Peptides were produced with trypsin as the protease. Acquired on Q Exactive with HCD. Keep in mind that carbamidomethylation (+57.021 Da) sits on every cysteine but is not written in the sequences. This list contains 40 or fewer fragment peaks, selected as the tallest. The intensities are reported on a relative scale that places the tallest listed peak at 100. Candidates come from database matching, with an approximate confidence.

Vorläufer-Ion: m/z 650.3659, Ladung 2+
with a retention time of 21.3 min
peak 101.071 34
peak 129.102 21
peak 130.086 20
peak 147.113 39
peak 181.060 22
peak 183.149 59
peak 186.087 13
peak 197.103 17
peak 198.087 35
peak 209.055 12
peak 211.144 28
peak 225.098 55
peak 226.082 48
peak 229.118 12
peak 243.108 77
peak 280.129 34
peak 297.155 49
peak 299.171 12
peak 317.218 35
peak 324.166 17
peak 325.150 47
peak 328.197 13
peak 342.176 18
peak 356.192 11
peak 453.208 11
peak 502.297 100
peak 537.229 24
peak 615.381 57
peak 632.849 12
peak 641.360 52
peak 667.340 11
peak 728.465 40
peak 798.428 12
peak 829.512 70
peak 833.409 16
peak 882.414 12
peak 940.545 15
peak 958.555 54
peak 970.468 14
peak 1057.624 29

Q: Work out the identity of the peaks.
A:
147.113: y1
317.218: y3
502.297: y5
615.381: y6
728.465: y7
829.512: y8
958.555: y9
1057.624: y10
243.108: b2
342.176: b3
798.428: b7
129.102: y1-18
130.086: y1-17
940.545: y9-18
225.098: b2-18
226.082: b2-17
324.166: b3-18
325.150: b3-17
453.208: b4-18
667.340: b6-18
101.071: a1
641.360: parent-18^2+
186.087: int GQ
229.118: int VE
299.171: int IGQ
356.192: int IGQG

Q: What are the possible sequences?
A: QNVETLIGQGIK, secure, 99%